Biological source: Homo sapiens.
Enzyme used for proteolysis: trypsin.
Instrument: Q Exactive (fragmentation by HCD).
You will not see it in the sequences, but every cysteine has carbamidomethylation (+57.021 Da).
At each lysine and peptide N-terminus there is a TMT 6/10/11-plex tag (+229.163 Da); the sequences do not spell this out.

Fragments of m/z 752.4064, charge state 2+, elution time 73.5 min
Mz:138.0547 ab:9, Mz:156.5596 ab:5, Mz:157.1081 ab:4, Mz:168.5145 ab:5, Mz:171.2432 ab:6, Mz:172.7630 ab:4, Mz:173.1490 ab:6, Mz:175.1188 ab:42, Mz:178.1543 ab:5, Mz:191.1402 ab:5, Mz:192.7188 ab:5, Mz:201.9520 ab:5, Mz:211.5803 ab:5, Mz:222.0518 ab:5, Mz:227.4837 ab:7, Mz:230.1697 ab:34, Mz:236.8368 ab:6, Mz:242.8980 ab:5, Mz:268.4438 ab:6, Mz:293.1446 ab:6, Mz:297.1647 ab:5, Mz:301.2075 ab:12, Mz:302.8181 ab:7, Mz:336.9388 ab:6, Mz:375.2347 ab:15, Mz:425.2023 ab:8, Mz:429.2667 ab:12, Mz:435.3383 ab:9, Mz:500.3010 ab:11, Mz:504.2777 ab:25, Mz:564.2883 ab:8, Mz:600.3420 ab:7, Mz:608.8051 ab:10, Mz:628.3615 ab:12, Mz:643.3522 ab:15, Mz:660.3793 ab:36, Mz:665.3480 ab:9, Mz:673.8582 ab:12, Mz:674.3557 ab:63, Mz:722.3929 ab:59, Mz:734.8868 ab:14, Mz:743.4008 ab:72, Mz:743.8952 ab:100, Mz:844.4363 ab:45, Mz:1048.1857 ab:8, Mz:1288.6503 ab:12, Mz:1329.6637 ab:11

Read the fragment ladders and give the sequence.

Precursor (2+) at m/z 752.4064: neutral mass 1502.798 Da.

Start at 19.018 (water plus a proton) and follow the y series from the C-terminus:
y1 175.1188: +156.1010 = R
y3 375.2347: +200.1159 = perhaps L/I + S, or T + V (order unknown)
y4 504.2777: +129.0430 = E
y5 660.3793: +156.1016 = R
From the last y ion to the intact peptide (MH+): 843.43 = an open gap

From the N-terminus, the b series, with one proton (1.007) as its origin:
b1 301.2075: +300.2002 = A with the terminal +229.16
b2 429.2667: +128.0592 = Q
b3 500.3010: +71.0343 = A
b4 628.3615: +128.0605 = Q
b6 844.4363: +216.0748 = perhaps D + T, or E + S (order unknown)

Reading, N- to C-terminus: AQAQ[216.0748 Da]RE[200.1159 Da]R (unresolved stretches are given as masses).

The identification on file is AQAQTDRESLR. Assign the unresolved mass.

- TD: calculated 216.075, observed 216.0748
- SL: calculated 200.116, observed 200.1159
The peptide's calculated mass is 1502.800 Da.

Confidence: confident, 99%
Peaks accounted for:
ion	m/z
y1-18	157.11
y1	175.12
whole tag	230.17
b1	301.21
y3	375.23
b2	429.27
b3	500.30
y4	504.28
b9^2	608.81
b4	628.36
y5-17	643.35
y5	660.38
b10^2	665.35
p-18^2	743.40
p-17^2	743.90
b6	844.44